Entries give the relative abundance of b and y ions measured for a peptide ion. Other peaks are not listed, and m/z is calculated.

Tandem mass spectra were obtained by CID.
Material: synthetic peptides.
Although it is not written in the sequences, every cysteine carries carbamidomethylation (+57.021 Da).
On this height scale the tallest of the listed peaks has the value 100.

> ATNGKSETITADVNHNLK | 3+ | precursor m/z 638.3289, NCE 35
506.265 <100> y9²⁺
870.947 <91> y16²⁺
839.437 <85> y7
910.474 <80> y8
813.926 <71> y15²⁺
721.368 <69> y13²⁺
625.342 <68> y5
1011.522 <60> y9
688.326 <56> b7
362.709 <46> y6²⁺
902.458 <44> b9
595.288 <42> b12²⁺
724.410 <41> y6
883.937 <38> b17²⁺
789.374 <37> b8
455.741 <33> y8²⁺
502.256 <32> b10²⁺
511.299 <31> y4
827.395 <30> b16²⁺
785.415 <30> y14²⁺
472.251 <29> b5
559.283 <26> b6
537.775 <26> b11²⁺
374.240 <24> y3
613.330 <20> y11²⁺
562.807 <19> y10²⁺
770.374 <18> b15²⁺
1074.543 <17> b11
1189.570 <16> b12
420.222 <15> y7²⁺
1003.505 <15> b10
451.733 <14> b9²⁺
701.844 <12> b14²⁺
260.197 <11> y2
344.156 <11> b4
344.667 <11> b7²⁺
644.823 <9> b13²⁺
921.471 <9> y17²⁺
287.135 <8> b3
313.174 <8> y5²⁺
395.190 <8> b8²⁺
256.153 <8> y4²⁺
677.852 <7> y12²⁺
1288.638 <3> b13
1402.681 <1> b14
1225.654 <1> y11

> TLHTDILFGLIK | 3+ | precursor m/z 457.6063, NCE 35
577.371 <100> y5
681.357 <48> b6
430.302 <39> y4
690.455 <17> y6
794.441 <17> b7
568.273 <7> b5
373.281 <5> y3
556.311 <5> b10²⁺
499.769 <4> b9²⁺
402.273 <2> y7²⁺
612.853 <2> b11²⁺
260.197 <2> y2
147.113 <1> y1
352.198 <1> b3
227.126 <1> b4²⁺
1111.615 <1> b10
635.382 <1> y11²⁺
215.655 <1> y4²⁺
803.539 <1> y7
187.144 <1> y3²⁺
998.531 <1> b9
397.724 <1> b7²⁺
510.310 <1> y9²⁺
941.509 <1> b8
130.602 <1> y2²⁺
918.566 <1> y8

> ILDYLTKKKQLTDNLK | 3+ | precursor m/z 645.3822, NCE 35
854.486 <100> y14²⁺
796.972 <33> y13²⁺
608.375 <23> y10²⁺
911.028 <23> y15²⁺
894.517 <21> b15²⁺
780.953 <21> b13²⁺
715.440 <20> y12²⁺
658.898 <14> y11²⁺
618.350 <13> b5
552.345 <12> b9²⁺
831.457 <8> y7
703.398 <8> y6
480.280 <8> y8²⁺
374.240 <7> y3
616.374 <7> b10²⁺
544.327 <6> y9²⁺
590.314 <6> y5
837.975 <6> b14²⁺
342.202 <6> b3
847.492 <5> b7
723.440 <5> b12²⁺
672.916 <4> b11²⁺
975.587 <4> b8
505.266 <4> b4
227.175 <4> b2
959.552 <4> y8
719.397 <3> b6
260.197 <3> y2
1087.647 <2> y9
488.297 <2> b8²⁺
489.267 <2> y4
245.137 <1> y4²⁺
424.250 <1> b7²⁺
416.232 <1> y7²⁺
1103.682 <1> b9
1231.741 <1> b10
352.203 <1> y6²⁺
1316.790 <1> y11

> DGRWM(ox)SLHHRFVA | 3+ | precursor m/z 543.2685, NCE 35
483.767 <100> y8²⁺
629.352 <71> y5
492.293 <45> y4
766.411 <26> y6
383.709 <22> y6²⁺
500.227 <22> b8²⁺
431.697 <18> b7²⁺
315.180 <18> y5²⁺
862.388 <17> b7
749.304 <9> b6
650.324 <9> y10²⁺
720.341 <8> b11²⁺
646.807 <7> b10²⁺
440.251 <6> y7²⁺
375.155 <5> b6²⁺
769.875 <4> b12²⁺
662.271 <4> b5
999.447 <4> b8
568.756 <3> b9²⁺
329.157 <3> b3
258.122 <3> b4²⁺
557.285 <3> y9²⁺
879.495 <1> y7
331.639 <1> b5²⁺
336.192 <1> y3
966.527 <1> y8
189.123 <1> y2
173.056 <1> b2
728.375 <1> y11²⁺
1136.505 <1> b9
165.082 <1> b3²⁺
1299.641 <1> y10
1113.562 <1> y9

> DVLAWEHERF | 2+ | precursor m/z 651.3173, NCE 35
568.778 <100> b9²⁺
903.411 <33> y6
544.270 <28> y8²⁺
588.289 <26> y4
717.331 <24> y5
974.448 <20> y7
593.804 <19> y9²⁺
328.187 <15> b3
487.728 <14> y7²⁺
451.230 <14> y3
399.224 <13> b4
452.209 <11> y6²⁺
1136.548 <10> b9
322.187 <9> y2
215.103 <8> b2
1087.532 <7> y8
851.405 <7> b7
585.303 <6> b5
980.447 <5> b8
714.346 <4> b6
426.206 <3> b7²⁺
490.727 <2> b8²⁺
359.169 <1> y5²⁺

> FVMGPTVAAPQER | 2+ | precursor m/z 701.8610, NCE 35
671.347 <100> y6
578.793 <58> y11²⁺
529.273 <45> y4
600.310 <42> y5
968.516 <38> y9
1025.537 <29> y10
732.375 <22> b7
874.449 <15> b9
1156.578 <14> y11
803.412 <13> b8
484.762 <13> y9²⁺
770.416 <10> y7
513.272 <7> y10²⁺
247.144 <5> b2
435.206 <5> b4
633.307 <5> b6
628.327 <5> y12²⁺
871.463 <3> y8
336.177 <3> y6²⁺
378.185 <2> b3
304.162 <2> y2
1228.603 <1> b12
436.235 <1> y8²⁺
432.220 <1> y3
532.259 <1> b5
1099.560 <1> b11
971.502 <1> b10
385.711 <1> y7²⁺
1255.646 <1> y12

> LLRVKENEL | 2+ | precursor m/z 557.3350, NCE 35
500.793 <100> y8²⁺
491.788 <45> b8²⁺
610.440 <43> b5
482.345 <33> b4
739.482 <29> b6
383.277 <28> b3
853.525 <15> b7
427.266 <9> b7²⁺
731.393 <8> y6
887.495 <7> y7
632.325 <6> y5
444.251 <6> y7²⁺
227.175 <5> b2
370.245 <4> b6²⁺
375.187 <3> y3
504.230 <2> y4
366.200 <2> y6²⁺
982.568 <2> b8
1000.579 <2> y8
261.145 <1> y2
316.666 <1> y5²⁺

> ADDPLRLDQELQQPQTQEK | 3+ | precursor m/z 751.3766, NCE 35
730.373 <100> y6
697.849 <37> b12²⁺
858.432 <35> y7
633.820 <31> b11²⁺
986.490 <23> y8
577.278 <16> b10²⁺
1053.509 <16> b18²⁺
761.878 <16> b13²⁺
1266.632 <14> b11
1153.548 <12> b10
924.958 <11> b16²⁺
988.987 <10> b17²⁺
505.262 <9> y4
365.690 <9> y6²⁺
896.447 <9> b8
976.016 <8> y16²⁺
1024.506 <7> b9
874.434 <7> b15²⁺
493.749 <6> y8²⁺
1522.750 <5> b13
1394.691 <5> b12
781.420 <5> b7
429.719 <5> y7²⁺
1099.574 <5> y9
1033.529 <4> y17²⁺
668.336 <3> b6
550.291 <3> y9²⁺
614.812 <2> y10²⁺
810.405 <2> b14²⁺
404.214 <2> y3
276.155 <2> y2
512.235 <2> b5
512.757 <2> b9²⁺
736.355 <2> y12²⁺
792.897 <2> y13²⁺
302.098 <2> b3
448.727 <2> b8²⁺
678.841 <1> y11²⁺
1356.675 <1> y11
391.214 <1> b7²⁺
870.947 <1> y14²⁺
399.151 <1> b4
1091.043 <1> y18²⁺
1228.617 <1> y10
317.164 <1> y5²⁺
927.489 <1> y15²⁺

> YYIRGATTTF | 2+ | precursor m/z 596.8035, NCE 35
514.264 <100> b9²⁺
926.473 <81> b8
1027.521 <56> b9
866.473 <54> y8
267.134 <51> y2
724.378 <50> b6
825.425 <47> b7
327.134 <26> b2
327.174 <26> b5²⁺
469.229 <24> y4
753.389 <20> y7
368.182 <13> y3
440.218 <11> b3
515.272 <5> y9²⁺
413.216 <5> b7²⁺
1029.536 <4> y9
463.740 <4> b8²⁺
653.341 <3> b5
540.266 <2> y5
377.198 <1> y7²⁺
596.319 <1> b4
166.086 <1> y1

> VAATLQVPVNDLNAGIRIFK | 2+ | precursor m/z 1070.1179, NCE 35
1456.827 <100> y13
1031.636 <19> y9
1555.896 <14> y14
683.409 <12> b7
584.340 <8> b6
985.065 <8> y18²⁺
1260.706 <6> y11
733.472 <6> y6
899.023 <6> y16²⁺
918.552 <5> y8
1683.954 <5> y15
728.917 <5> y13²⁺
804.509 <4> y7
1146.663 <4> y10
842.481 <3> y15²⁺
563.366 <3> y4
778.451 <3> y14²⁺
456.282 <3> b5
1406.764 <2> b14
1108.600 <2> b11
1020.584 <2> y19²⁺
676.450 <2> y5
343.198 <1> b4
1359.774 <1> y12
997.065 <1> b19²⁺
407.265 <1> y3
993.573 <1> b10
1846.055 <1> b18
1335.727 <1> b13
923.531 <1> b18²⁺
1732.970 <1> b17
879.530 <1> b9
780.461 <1> b8
1576.869 <1> b16
1221.684 <1> b12
1797.038 <1> y16
1463.785 <1> b15
1993.123 <1> b19
680.391 <1> y12²⁺
1898.086 <1> y17
1969.123 <1> y18

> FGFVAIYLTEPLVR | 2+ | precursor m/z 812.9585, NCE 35
484.324 <100> y4
990.562 <94> y8
613.367 <75> y5
714.414 <74> y6
827.499 <49> y7
911.503 <43> b8
635.355 <38> b6
1141.593 <37> b10
1012.550 <34> b9
1103.646 <32> y9
798.419 <30> b7
1174.683 <27> y10
522.271 <19> b5
1450.798 <10> b13
352.166 <5> b3
451.234 <4> b4
1273.751 <3> y11
637.379 <1> y11²⁺
710.914 <1> y12²⁺
1351.730 <1> b12
274.187 <1> y2
1238.646 <1> b11
387.271 <1> y3
552.327 <1> y9²⁺
739.424 <1> y13²⁺
1477.841 <1> y13
1420.820 <1> y12
414.253 <1> y7²⁺
587.845 <1> y10²⁺

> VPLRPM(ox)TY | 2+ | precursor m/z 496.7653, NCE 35
447.231 <100> y7²⁺
796.402 <14> y6
406.228 <10> b7²⁺
466.314 <10> b4
893.455 <8> y7
527.217 <8> y4
710.402 <6> b6
683.318 <6> y5
283.129 <4> y2
197.128 <3> b2
811.449 <3> b7
182.081 <2> y1
310.213 <1> b3
355.705 <1> b6²⁺
398.705 <1> y6²⁺
430.164 <1> y3
563.366 <1> b5
282.187 <1> b5²⁺
342.163 <1> y5²⁺